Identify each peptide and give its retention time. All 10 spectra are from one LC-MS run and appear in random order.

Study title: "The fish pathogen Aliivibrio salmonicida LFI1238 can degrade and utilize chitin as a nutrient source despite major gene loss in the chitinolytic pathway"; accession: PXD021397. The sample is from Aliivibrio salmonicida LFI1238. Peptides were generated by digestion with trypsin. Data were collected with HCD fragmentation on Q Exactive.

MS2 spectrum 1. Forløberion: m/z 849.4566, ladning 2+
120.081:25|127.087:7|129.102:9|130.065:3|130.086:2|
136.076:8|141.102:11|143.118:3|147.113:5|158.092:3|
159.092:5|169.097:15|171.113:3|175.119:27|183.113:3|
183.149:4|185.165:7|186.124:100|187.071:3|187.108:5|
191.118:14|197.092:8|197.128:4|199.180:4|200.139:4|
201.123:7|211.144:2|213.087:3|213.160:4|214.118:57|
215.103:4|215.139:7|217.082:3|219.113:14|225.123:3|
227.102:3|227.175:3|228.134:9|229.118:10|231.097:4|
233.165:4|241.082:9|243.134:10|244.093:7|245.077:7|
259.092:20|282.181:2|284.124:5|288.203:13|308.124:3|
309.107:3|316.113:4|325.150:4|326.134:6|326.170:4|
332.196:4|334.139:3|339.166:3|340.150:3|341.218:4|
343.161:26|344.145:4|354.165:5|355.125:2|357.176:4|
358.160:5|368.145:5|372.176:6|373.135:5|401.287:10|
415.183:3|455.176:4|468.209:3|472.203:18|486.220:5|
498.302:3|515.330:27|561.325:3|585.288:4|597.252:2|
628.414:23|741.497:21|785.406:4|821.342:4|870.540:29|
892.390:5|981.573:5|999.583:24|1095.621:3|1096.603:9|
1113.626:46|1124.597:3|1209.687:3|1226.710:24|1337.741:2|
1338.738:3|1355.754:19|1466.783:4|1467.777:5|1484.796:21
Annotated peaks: y1-NH3 158.092; y1 175.119; a2 186.124; b2-NH3 197.092; internal-LL-CO 199.180; internal-LN-CO 200.139; internal-VE-CO 201.123; b2 214.118; internal-EL-CO 215.139; internal-EL-H2O 225.123; internal-LL 227.175; internal-LN 228.134; internal-VE 229.118; internal-EE-CO 231.097; internal-EE-H2O 241.082; internal-EL 243.134; internal-NE 244.093; internal-EE 259.092; y2 288.203; b3-H2O 325.150; b3-NH3 326.134; internal-ELN-H2O 339.166; internal-VEE-H2O 340.150; internal-LLN 341.218; b3 343.161; internal-EEL-H2O 354.165; internal-NEE-H2O 355.125; internal-ELN 357.176; internal-VEE 358.160; internal-EEL 372.176; internal-NEE 373.135; y3 401.287; b4-NH3 455.176; b4 472.203; internal-EELN 486.220; y4-NH3 498.302; y4 515.330; b5 585.288; y5 628.414; y6 741.497; y7 870.540; y8-H2O 981.573; y8 999.583; y9-H2O 1095.621; y9-NH3 1096.603; y9 1113.626; y10-NH3 1209.687; y10 1226.710; y11-H2O 1337.741; y11-NH3 1338.738; y11 1355.754; y12-H2O 1466.783; y12-NH3 1467.777; y12 1484.796
ID: NVEELNEELLNLLR
Posterior probability: 99%
Runners-up: nothing close
tR = 61.9 min

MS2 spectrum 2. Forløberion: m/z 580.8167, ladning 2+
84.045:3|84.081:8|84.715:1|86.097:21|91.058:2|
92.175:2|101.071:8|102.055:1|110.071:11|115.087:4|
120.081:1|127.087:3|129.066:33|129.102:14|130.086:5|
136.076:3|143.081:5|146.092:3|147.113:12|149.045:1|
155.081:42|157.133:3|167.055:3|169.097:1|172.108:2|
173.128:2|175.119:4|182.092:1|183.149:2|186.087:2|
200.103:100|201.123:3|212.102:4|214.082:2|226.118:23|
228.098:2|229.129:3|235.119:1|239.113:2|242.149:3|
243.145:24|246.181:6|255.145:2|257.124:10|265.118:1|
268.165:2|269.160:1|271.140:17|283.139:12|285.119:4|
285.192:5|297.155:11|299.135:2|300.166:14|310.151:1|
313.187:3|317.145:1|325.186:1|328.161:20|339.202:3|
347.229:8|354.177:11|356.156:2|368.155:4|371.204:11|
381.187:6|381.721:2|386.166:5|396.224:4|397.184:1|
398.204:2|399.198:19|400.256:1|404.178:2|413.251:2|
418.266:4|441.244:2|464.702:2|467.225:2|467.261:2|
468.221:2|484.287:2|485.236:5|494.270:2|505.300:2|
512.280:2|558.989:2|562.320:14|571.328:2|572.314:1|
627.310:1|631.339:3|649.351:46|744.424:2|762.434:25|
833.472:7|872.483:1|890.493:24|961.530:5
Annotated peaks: imm K-NH3 84.081; imm L/I 86.097; a2 101.071; internal-AA-CO 115.087; b2 129.066; y1-H2O 129.102; y1-NH3 130.086; internal-AA 143.081; y1 147.113; a3 172.108; internal-IS-CO 173.128; b3-H2O 182.092; b3 200.103; internal-IS 201.123; internal-GAI 242.149; a4 243.145; y2 246.181; internal-GAAG 257.124; b4 271.140; a5 300.166; b5-H2O 310.151; internal-AGAI 313.187; internal-GSAT 317.145; b5 328.161; y3 347.229; a6 371.204; b6-H2O 381.187; y8++ 381.721; b6 399.198; y4-H2O 400.256; y4 418.266; a7 484.287; b7-H2O 494.270; y5 505.300; b7 512.280; y6 562.320; y7-H2O 631.339; y7 649.351; y8-H2O 744.424; y8 762.434; y9 833.472; y10-H2O 872.483; y10 890.493; y11 961.530
ID: AGAAGAISGSATVK
Posterior probability: 99%
Runners-up: nothing close
tR = 15.2 min

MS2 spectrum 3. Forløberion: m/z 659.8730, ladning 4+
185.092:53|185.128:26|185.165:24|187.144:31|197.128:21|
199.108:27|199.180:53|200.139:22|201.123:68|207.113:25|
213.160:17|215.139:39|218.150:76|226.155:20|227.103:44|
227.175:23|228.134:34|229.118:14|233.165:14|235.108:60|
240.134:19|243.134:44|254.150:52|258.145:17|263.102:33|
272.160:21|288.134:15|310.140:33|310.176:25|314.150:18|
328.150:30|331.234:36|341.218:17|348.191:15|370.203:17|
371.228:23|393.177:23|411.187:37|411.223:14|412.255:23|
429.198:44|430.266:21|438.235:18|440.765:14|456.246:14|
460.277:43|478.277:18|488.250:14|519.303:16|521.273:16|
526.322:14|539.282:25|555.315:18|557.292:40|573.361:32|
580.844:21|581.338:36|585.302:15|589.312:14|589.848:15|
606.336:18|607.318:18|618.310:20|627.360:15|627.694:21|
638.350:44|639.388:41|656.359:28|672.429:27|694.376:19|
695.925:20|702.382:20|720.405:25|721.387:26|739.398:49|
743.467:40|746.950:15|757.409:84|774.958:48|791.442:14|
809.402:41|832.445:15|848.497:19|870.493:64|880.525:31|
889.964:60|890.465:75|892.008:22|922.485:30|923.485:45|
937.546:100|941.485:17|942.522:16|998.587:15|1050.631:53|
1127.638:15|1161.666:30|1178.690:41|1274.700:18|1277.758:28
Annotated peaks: y2-H2O 200.139; b2 201.123; y2 218.150; internal-GTL-H2O 254.150; internal-GTL 272.160; internal-PET-H2O 310.140; internal-PET 328.150; y3 331.234; internal-LVQ 341.218; b7-H2O++ 370.203; internal-GTLV 371.228; internal-SFGT 393.177; internal-PETT 429.198; y8++ 440.765; internal-KPET 456.246; y4 460.277; b5 555.315; y5 573.361; y11-H2O++ 580.844; y11-NH3++ 581.338; y11++ 589.848; y18+++ 627.360; y18+++ M+1 627.694; b6-H2O 638.350; y12++ 639.388; b6 656.359; y6 672.429; y13++ 695.925; b14-NH3++ 721.387; b7-H2O 739.398; y7 743.467; b7 757.409; y15++ 774.958; y16++ 848.497; y8 880.525; y17++ 892.008; b9-H2O 923.485; y9 937.546; b9 941.485; y10 1050.631; y11-NH3 1161.666; y11 1178.690; y12 1277.758
ID: SLKPETTPSFGTLVQLGHAVIELAK
Posterior probability: 99%
Runners-up: nothing close
tR = 54.6 min

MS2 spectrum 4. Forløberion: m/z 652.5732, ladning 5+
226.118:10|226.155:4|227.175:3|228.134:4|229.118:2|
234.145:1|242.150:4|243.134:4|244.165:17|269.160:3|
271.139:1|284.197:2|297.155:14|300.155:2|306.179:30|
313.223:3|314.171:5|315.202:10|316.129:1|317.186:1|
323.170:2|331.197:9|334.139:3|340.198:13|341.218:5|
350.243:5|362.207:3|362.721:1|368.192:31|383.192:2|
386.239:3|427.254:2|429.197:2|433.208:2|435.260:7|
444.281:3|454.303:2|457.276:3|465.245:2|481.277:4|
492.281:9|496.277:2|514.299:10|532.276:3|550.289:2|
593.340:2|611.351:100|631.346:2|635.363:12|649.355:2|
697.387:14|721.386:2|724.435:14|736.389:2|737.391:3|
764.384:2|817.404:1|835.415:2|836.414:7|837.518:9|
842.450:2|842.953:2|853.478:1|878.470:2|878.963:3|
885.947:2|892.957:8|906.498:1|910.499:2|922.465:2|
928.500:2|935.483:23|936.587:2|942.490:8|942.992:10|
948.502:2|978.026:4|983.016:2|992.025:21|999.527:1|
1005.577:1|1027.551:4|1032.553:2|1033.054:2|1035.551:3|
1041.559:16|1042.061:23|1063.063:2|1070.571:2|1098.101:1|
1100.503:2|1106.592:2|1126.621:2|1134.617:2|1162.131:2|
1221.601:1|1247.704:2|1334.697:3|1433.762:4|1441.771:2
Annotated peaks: internal-PGA 226.118; y2-H2O 226.155; internal-LI 227.175; internal-GAV 228.134; internal-DL 229.118; internal-IGA 242.150; internal-IE 243.134; y2 244.165; internal-GAAA 271.139; internal-AVL 284.197; internal-PGAA 297.155; internal-DAI 300.155; y7++ 306.179; internal-AIE 314.171; y3 315.202; internal-VIGA 341.218; b3 362.207; y8++ 362.721; internal-PGAAA 368.192; y4 386.239; internal-DAIE 429.197; y5 457.276; internal-PGAAAP 465.245; y6 514.299; b5-H2O 532.276; b5 550.289; y7 611.351; b6-H2O 631.346; b6 649.355; b13++ 721.386; y8 724.435; a7 736.389; b7 764.384; b8-H2O 817.404; b8 835.415; y9 837.518; b15++ 842.450; b15++ M+1 842.953; b17++ 935.483; y10 936.587; b9 948.502; b18-H2O++ 983.016; b18++ 992.025; b19-H2O++ 1032.553; b19-NH3++ 1033.054; b19++ 1041.559; b19++ M+1 1042.061; b20++ 1098.101; b21++ 1126.621; b22++ 1162.131; b13 1441.771
ID: VVYSTVDAIEKHVLEADLVIGAVLIPGAAAPK
Posterior probability: 99%
Runners-up: nothing close
tR = 65.4 min

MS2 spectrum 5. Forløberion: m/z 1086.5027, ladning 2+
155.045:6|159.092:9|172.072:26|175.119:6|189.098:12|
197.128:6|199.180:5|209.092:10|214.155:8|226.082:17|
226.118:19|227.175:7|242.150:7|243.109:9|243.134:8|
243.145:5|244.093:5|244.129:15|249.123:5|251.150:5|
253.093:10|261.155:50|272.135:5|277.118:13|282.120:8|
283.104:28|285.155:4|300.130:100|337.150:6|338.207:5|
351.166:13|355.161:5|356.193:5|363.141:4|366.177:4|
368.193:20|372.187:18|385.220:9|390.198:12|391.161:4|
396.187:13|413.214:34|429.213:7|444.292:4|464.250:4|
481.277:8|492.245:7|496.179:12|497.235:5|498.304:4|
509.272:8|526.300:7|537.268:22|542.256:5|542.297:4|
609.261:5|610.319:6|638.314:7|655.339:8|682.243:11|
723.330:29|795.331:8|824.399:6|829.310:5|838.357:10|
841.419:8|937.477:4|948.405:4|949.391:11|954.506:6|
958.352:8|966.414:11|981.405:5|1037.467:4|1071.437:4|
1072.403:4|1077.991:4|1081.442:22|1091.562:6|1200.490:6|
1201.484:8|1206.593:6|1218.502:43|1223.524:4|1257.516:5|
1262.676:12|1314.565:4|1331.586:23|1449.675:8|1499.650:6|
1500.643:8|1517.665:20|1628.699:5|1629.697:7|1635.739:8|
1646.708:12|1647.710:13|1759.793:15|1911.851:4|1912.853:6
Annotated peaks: b2-NH3 155.045; imm W 159.092; b2 172.072; internal-IL-CO 199.180; internal-QI-CO 214.155; internal-IL 227.175; internal-QI 242.150; internal-NQ 243.109; internal-LE 243.134; y2-H2O 243.145; internal-DQ 244.093; y2-NH3 244.129; internal-EF-CO 249.123; internal-LH 251.150; internal-HD 253.093; y2 261.155; a3 272.135; internal-EF 277.118; b3-H2O 282.120; b3-NH3 283.104; b3 300.130; internal-NQI 356.193; internal-LHD 366.177; y3-H2O 372.187; a4 385.220; y3 390.198; internal-FEN 391.161; b4-NH3 396.187; b4 413.214; internal-LEW 429.213; internal-HDQD 496.179; a5 498.304; b5-NH3 509.272; b5 526.300; y4 537.268; internal-ILEW 542.297; b6-NH3 638.314; b6 655.339; y6 723.330; b7-NH3 824.399; y7 838.357; b7 841.419; b8-NH3 937.477; y8-H2O 948.405; y8-NH3 949.391; b8 954.506; y8 966.414; prec-NH3++ 1077.991; y9 1081.442; b9 1091.562; y10-H2O 1200.490; y10-NH3 1201.484; b10 1206.593; y10 1218.502; y11-NH3 1314.565; y11 1331.586; b12 1449.675; y12-H2O 1499.650; y12-NH3 1500.643; y12 1517.665; y13-H2O 1628.699; y13-H2O M+1 1629.697; b14 1635.739; y13 1646.708; y13 M+1 1647.710; y14 1759.793; b16 1911.851; b16 M+1 1912.853
ID: GNQILEWLHDQDGEFENK
Posterior probability: 99%
Runners-up: nothing close
tR = 44.3 min

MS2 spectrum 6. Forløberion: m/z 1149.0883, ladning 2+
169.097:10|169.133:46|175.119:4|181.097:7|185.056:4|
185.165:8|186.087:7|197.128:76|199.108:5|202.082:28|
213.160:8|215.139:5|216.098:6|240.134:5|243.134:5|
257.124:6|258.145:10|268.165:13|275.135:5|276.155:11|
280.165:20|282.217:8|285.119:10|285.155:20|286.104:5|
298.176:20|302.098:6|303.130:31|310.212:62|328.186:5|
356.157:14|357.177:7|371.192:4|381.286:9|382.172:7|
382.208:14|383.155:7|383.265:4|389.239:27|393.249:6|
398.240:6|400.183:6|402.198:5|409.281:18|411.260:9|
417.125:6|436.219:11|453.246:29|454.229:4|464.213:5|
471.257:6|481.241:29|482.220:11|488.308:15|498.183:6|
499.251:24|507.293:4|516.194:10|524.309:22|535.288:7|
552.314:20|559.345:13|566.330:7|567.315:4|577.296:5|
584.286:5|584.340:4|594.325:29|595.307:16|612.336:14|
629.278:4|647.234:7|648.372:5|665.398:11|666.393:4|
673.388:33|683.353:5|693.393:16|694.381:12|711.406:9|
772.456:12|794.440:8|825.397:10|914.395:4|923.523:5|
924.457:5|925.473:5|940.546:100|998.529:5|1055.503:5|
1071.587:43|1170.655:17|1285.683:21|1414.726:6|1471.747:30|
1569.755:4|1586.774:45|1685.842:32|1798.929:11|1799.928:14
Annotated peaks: internal-PA 169.097; internal-PV-CO 169.133; internal-TP-H2O 181.097; b2-NH3 185.056; internal-VI-CO 185.165; internal-NA 186.087; internal-PV 197.128; internal-TP 199.108; b2 202.082; internal-VI 213.160; internal-LE-CO 215.139; internal-NT 216.098; internal-LE 243.134; y2-H2O 258.145; internal-PAV 268.165; a3 275.135; y2 276.155; internal-TPV-H2O 280.165; b3-H2O 285.119; internal-AVN 285.155; b3-NH3 286.104; internal-TPV 298.176; internal-DGE 302.098; b3 303.130; internal-PVI 310.212; internal-IVD 328.186; b4-H2O 382.172; internal-PAVN 382.208; b4-NH3 383.155; y3 389.239; internal-NAVL 398.240; b4 400.183; internal-PVIV 409.281; internal-TPVI 411.260; internal-DGED 417.125; internal-PAVNA 453.246; a5 471.257; b5-H2O 481.241; b5-NH3 482.220; y4 488.308; b5 499.251; internal-PVIVD 524.309; internal-PAVNAV 552.314; y5 559.345; a6 584.340; b6-H2O 594.325; b6-NH3 595.307; b6 612.336; y6 673.388; b7-H2O 693.393; b7-NH3 694.381; b7 711.406; y7 772.456; y9-NH3 923.523; y9 940.546; y10 1071.587; y11 1170.655; y12 1285.683; y13 1414.726; y14 1471.747; y15-NH3 1569.755; y15 1586.774; y16 1685.842; y17 1798.929; y17 M+1 1799.928
ID: SNTPVIVDGEDVMPAVNAVLEK
Posterior probability: 99%
Runners-up: nothing close
tR = 53.0 min

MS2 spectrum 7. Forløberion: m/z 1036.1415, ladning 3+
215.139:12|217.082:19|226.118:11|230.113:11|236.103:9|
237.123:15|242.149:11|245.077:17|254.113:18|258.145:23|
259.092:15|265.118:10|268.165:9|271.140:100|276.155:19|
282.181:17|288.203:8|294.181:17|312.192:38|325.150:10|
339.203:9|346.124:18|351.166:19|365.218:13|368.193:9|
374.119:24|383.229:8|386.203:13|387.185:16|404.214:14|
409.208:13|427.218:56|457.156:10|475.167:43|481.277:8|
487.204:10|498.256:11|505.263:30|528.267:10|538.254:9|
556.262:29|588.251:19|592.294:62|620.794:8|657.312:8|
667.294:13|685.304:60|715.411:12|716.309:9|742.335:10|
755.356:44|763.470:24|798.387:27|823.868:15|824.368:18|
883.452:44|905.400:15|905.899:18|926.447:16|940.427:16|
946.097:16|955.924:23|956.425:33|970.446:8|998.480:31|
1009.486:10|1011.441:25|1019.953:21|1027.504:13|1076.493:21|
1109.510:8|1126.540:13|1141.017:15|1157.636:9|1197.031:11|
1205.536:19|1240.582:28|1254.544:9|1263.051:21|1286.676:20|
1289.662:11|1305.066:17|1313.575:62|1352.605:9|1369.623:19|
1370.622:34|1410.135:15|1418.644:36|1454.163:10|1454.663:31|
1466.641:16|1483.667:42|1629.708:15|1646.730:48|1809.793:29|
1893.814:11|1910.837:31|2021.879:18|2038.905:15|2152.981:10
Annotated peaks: internal-IT 215.139; internal-TD 217.082; internal-QT 230.113; internal-TY-CO 237.123; internal-IQ 242.149; internal-DE 245.077; b3-NH3 254.113; y2-H2O 258.145; internal-EE 259.092; internal-TY 265.118; b3 271.140; y2 276.155; internal-API 282.181; internal-PIT-H2O 294.181; internal-PIT 312.192; internal-TDE 346.124; b4-NH3 351.166; b4 368.193; internal-DEE 374.119; internal-APIT 383.229; y3-H2O 386.203; y3-NH3 387.185; y3 404.214; internal-PITD 427.218; internal-TDEE 475.167; b5 481.277; internal-DEEI 487.204; y4 505.263; internal-PITDE 556.262; y5 592.294; y10++ 620.794; internal-PITDEE 685.304; y12++ 742.335; y6 755.356; y13++ 823.868; y13++ M+1 824.368; y7 883.452; y14++ 905.400; y14++ M+1 905.899; y23+++ 946.097; y15++ 955.924; y15++ M+1 956.425; y8 998.480; y16-NH3++ 1011.441; y16++ 1019.953; y17++ 1076.493; y9-NH3 1109.510; y9 1126.540; y18++ 1141.017; y19-NH3++ 1197.031; y19++ 1205.536; y10 1240.582; y20-NH3++ 1254.544; y20++ 1263.051; y21-NH3++ 1305.066; y21++ 1313.575; y11-NH3 1352.605; y11 1369.623; y23-NH3++ 1410.135; y23++ 1418.644; y24++ 1454.163; y24++ M+1 1454.663; y12-NH3 1466.641; y12 1483.667; y13-NH3 1629.708; y13 1646.730; y14 1809.793; y15-NH3 1893.814; y15 1910.837; y16-NH3 2021.879; y16 2038.905
ID: AQAPITDEEIQTYYNENQDKYSTQEK
Posterior probability: 99%
Runners-up: nothing close
tR = 31.2 min

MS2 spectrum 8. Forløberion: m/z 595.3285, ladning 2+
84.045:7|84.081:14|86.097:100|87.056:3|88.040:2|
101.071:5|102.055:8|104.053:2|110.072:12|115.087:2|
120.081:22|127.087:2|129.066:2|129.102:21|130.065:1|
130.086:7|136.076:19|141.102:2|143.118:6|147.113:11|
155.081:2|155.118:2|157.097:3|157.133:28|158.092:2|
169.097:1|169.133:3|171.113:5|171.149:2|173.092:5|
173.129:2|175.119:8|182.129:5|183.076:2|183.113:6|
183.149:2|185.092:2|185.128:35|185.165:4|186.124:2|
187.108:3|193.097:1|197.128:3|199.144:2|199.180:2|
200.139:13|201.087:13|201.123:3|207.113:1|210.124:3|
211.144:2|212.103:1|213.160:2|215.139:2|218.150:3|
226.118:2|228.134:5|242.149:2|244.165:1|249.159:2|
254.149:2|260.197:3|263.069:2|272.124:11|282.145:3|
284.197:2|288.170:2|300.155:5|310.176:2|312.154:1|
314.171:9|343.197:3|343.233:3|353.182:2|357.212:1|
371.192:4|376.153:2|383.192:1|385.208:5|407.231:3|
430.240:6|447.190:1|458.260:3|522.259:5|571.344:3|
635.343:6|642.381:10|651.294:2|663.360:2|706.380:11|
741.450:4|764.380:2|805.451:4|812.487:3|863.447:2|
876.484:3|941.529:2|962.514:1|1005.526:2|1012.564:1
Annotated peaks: imm E-H2O 84.045; imm K-NH3 84.081; imm L/I 86.097; imm D 88.040; imm E 102.055; imm M 104.053; y1-H2O 129.102; y1-NH3 130.086; internal-AV-CO 143.118; y1 147.113; a2 157.133; internal-AV 171.113; internal-AE-CO 173.092; internal-AE-H2O 183.076; b2 185.128; internal-AE 201.087; internal-AVA 242.149; y2 260.197; internal-DM(ox) 263.069; internal-AEA 272.124; internal-EAV-H2O 282.145; internal-VAL 284.197; internal-EAV 300.155; b3 314.171; y3-CH4SO 343.233; a4 357.212; internal-AEAV 371.192; internal-LDM(ox) 376.153; b4 385.208; y3 407.231; internal-ALDM(ox) 447.190; y4-CH4SO 458.260; y4 522.259; y5-CH4SO 571.344; y5 635.343; y6-CH4SO 642.381; y6 706.380; y7-CH4SO 741.450; y7 805.451; y8-CH4SO 812.487; y8 876.484; y9-CH4SO 941.529; y9 1005.526; y10-CH4SO 1012.564
ID: IAEAVALDM(ox)LK
Posterior probability: 99%
Runners-up: nothing close
tR = 30.7 min

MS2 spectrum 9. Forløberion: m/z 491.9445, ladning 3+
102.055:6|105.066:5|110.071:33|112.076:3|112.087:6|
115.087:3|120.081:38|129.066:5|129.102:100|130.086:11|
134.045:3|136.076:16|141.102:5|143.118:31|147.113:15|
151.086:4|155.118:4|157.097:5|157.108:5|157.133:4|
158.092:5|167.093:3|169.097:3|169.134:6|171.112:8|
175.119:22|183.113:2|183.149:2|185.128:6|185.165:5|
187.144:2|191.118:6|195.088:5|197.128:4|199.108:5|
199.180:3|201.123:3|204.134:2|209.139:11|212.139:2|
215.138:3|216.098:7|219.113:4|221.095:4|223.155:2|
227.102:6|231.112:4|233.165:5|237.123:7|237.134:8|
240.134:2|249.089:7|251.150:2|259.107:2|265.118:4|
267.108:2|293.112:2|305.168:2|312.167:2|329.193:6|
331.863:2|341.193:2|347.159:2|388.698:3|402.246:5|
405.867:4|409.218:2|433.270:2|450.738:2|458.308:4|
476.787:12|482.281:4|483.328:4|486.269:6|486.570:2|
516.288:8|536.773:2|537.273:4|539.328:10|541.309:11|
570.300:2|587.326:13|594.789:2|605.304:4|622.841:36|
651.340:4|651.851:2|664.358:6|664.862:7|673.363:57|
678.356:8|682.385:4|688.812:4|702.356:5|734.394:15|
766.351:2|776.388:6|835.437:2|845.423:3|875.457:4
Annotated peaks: imm E 102.055; imm R-NH3 112.087; imm Y 136.076; y1-H2O 157.108; y1-NH3 158.092; y1 175.119; b2-H2O 212.139; y3-NH3 312.167; y3 329.193; y8++ 433.270; y9++ 476.787; prec-NH3+++ 486.269; y5 539.328; y10++ 541.309; y11++ 622.841; y12-H2O++ 664.358; y12-H2O++ M+1 664.862; y12++ 673.363
ID: KTYESIGRPLPGR
Posterior probability: 99%
Runners-up: nothing close
tR = 15.4 min

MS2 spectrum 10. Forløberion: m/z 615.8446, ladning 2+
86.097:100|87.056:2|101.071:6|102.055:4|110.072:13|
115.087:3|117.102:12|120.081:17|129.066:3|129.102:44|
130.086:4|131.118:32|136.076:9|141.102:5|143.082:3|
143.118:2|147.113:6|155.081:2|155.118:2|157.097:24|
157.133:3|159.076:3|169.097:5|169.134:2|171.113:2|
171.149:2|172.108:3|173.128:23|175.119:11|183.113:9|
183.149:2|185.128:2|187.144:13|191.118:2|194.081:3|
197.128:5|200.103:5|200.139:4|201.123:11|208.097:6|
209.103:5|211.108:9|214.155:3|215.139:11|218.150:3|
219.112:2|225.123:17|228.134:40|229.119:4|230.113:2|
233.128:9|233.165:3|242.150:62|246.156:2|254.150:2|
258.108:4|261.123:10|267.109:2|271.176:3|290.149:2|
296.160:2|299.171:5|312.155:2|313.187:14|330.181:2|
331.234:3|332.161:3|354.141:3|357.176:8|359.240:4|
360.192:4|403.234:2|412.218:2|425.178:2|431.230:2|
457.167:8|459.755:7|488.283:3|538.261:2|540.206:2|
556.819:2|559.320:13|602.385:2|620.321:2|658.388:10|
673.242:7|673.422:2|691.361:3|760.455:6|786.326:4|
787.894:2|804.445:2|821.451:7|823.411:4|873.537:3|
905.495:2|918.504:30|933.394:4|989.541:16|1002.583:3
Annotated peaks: imm L/I 86.097; imm Q 101.071; imm E 102.055; imm Y 136.076; y1 175.119; a2 214.155; b2-NH3 225.123; b2 242.150; y2 246.156; b3-NH3 296.160; b3 313.187; internal-APY 332.161; y3 359.240; internal-PYV 360.192; internal-APYV 431.230; y8++ 459.755; y4 488.283; y5 559.320; y6 658.388; y7 821.451; y8 918.504; y9 989.541
ID: LQAPYVAEIAR
Posterior probability: 99%
Runners-up: nothing close
tR = 31.7 min